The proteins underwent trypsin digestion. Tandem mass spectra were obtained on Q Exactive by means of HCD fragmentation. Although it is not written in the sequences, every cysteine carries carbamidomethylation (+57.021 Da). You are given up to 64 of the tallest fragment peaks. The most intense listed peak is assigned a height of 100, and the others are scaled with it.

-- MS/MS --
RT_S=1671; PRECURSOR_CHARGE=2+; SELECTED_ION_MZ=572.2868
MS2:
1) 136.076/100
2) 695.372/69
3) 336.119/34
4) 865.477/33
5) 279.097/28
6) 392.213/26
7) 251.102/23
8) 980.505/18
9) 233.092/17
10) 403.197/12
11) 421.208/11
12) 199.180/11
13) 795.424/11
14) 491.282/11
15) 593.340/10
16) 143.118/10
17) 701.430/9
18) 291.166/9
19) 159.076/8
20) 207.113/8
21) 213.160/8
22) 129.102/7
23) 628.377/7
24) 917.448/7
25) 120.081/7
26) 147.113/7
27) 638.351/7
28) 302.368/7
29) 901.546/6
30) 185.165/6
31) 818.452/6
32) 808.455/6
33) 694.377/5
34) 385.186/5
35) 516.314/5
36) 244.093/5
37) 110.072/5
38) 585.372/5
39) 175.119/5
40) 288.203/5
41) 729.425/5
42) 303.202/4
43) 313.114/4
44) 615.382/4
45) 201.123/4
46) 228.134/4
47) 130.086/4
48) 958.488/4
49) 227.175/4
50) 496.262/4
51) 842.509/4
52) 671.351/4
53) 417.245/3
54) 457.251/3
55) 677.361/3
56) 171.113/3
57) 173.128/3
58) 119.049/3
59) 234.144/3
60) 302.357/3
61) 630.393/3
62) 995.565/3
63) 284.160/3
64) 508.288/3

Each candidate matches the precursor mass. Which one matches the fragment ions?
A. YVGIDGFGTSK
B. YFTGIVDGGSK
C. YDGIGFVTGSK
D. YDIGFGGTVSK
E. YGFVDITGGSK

The answer is C. Matched b and y ions by option: 4 for A, 4 for B, 12 for C, 7 for D and 4 for E.

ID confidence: confident
Peak annotations:
  136.076 immonium Y
  695.372 y7
  336.119 b3
  865.477 y9
  279.097 b2
  392.213 y4
  251.102 a2
  980.505 y10
  491.282 y5
  143.118 int GI-CO
  291.166 y3
  159.076 int TG
  129.102 y1-H2O
  120.081 immonium F
  147.113 y1
  638.351 y6
  808.455 y8
  201.123 int VT
  228.134 int GIG
  130.086 y1-NH3
  677.361 y7-H2O
  171.113 int GI
  173.128 int VT-CO
  234.144 y2